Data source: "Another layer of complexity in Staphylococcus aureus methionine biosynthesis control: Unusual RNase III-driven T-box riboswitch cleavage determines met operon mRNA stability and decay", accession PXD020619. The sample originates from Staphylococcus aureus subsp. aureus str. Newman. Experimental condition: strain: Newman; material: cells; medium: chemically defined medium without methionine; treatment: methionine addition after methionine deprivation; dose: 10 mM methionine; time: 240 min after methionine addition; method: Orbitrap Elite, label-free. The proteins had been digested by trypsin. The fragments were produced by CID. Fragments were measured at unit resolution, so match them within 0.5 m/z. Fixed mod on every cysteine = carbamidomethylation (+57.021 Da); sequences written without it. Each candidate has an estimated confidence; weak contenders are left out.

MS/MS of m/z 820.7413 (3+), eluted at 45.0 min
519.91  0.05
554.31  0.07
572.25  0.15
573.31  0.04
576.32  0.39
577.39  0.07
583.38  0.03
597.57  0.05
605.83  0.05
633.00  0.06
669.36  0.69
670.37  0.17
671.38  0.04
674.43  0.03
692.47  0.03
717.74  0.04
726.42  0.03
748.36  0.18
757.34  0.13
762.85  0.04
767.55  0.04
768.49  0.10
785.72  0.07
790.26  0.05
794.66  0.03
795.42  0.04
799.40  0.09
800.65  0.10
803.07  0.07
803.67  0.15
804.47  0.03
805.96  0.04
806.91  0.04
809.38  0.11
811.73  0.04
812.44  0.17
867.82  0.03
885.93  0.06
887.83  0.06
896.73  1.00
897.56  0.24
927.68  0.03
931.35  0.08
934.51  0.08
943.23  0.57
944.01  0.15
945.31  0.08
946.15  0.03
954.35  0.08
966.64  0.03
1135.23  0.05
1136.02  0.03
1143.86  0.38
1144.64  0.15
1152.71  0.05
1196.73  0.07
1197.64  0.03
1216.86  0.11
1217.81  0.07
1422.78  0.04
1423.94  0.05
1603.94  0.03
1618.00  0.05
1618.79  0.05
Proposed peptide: YAYRN(deam)GVGRPEGIVVHDTANDR
Conf.: near certain, 98%
Elemental formula: C105H162N34O35; Matched intensity: 54%; Bonds covered: 8 of 21; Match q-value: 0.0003; Precursor neutral mass: 2459.202 Da; Stretches of unproven order: Y1-R4, V7-R9, P10-E11, G12-V14, V15-D17, T18-D21
Fragment annotation: b9++ (519.91), b4 (554.31), y5 (576.32), y5 13C (577.39), b11++ (633.00), b5 (669.36), b5 13C (670.37), b6 (726.42), b14++ (767.55), y15-H2O++ (809.38), y17++ (896.73), b17++ (943.23), y18++ (954.35), b21++ (1143.86), y11 (1196.73), y11 13C (1197.64), y13 (1422.78)